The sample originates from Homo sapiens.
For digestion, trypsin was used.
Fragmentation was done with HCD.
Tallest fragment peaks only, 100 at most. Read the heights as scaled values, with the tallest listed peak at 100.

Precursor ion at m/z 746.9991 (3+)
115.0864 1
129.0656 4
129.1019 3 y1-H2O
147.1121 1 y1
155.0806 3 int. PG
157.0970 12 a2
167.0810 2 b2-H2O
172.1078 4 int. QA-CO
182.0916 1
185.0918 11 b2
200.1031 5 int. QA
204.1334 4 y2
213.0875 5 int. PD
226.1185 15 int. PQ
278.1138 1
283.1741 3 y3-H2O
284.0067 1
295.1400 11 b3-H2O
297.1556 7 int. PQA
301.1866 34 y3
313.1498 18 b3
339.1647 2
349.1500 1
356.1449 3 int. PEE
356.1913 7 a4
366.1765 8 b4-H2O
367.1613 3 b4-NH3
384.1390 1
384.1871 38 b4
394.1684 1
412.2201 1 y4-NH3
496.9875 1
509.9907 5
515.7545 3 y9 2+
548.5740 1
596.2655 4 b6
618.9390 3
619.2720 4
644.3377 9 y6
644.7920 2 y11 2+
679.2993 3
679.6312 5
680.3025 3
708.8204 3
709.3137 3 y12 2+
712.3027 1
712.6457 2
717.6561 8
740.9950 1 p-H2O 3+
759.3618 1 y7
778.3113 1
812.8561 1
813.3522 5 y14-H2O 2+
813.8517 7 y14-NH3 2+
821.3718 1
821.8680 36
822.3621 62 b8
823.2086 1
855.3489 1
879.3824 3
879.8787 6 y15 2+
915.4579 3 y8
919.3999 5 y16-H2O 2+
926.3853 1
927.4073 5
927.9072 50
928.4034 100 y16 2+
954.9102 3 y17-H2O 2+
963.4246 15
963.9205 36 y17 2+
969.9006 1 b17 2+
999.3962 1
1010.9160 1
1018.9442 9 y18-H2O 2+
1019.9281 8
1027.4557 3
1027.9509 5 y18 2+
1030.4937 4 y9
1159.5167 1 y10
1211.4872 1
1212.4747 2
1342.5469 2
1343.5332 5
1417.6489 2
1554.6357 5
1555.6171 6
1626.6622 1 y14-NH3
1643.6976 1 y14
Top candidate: SPQAPDPEEEEN(deam)RDSQQPGK [fairly high, 95%]
PTMs: deamidation on N12 | Formula: C90H139N27O40 | Calculated mass: 2237.9673 Da | Error: +3.7 ppm | Residues whose order the peaks leave open: S1-P2, P7-E8, S15-Q17